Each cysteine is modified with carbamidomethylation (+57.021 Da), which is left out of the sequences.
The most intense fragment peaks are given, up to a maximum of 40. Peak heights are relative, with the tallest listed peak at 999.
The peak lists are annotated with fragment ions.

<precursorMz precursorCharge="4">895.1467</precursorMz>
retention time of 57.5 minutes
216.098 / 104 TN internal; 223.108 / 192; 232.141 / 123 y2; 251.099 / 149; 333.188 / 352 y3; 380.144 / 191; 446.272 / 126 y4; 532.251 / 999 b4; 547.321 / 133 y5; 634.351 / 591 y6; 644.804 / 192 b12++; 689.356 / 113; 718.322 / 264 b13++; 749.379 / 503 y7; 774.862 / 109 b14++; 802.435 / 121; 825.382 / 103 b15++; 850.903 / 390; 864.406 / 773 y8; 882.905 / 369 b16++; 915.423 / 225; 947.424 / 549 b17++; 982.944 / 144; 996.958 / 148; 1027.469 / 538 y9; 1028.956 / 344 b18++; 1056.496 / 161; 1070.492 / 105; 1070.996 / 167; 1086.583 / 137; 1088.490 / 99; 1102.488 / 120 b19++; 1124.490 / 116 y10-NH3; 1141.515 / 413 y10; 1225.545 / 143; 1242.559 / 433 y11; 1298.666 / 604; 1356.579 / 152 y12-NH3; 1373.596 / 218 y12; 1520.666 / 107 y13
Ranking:
1. RYPN[Deamidated]GNRDSVGAM[Oxidation]LTDEYFMTNYDDSTITGR via the M+1 peak	very likely, 90%
Modified residues: deamidation on N4 and oxidation on M13 | Formula: C150H226N42O56S2 | Monoisotopic mass: 3575.5569 Da | Protein match: Flagellum targeting protein kharon1 (LMXM_36_5850, E9AU20) | Position in protein: 85-115 | Observed mass: 3576.558 Da (M+1 peak) | Stretches of unproven order: R1-N4, G5-A12, G30-R31

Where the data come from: Origin (species): Leishmania mexicana MHOM/GT/2001/U1103. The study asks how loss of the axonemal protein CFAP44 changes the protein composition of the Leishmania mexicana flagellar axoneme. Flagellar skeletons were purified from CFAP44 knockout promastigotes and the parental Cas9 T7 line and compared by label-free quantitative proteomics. Experimental condition: strain: MHOM/GT/2001/U1103 Cas9 T7; material: flagellar skeletons (axonemes) of promastigotes; genotype: parental (Cas9 T7); extract: detergent- and salt-insoluble flagellar skeleton fraction. The digestion used trypsin. Data were collected with HCD fragmentation on Q Exactive.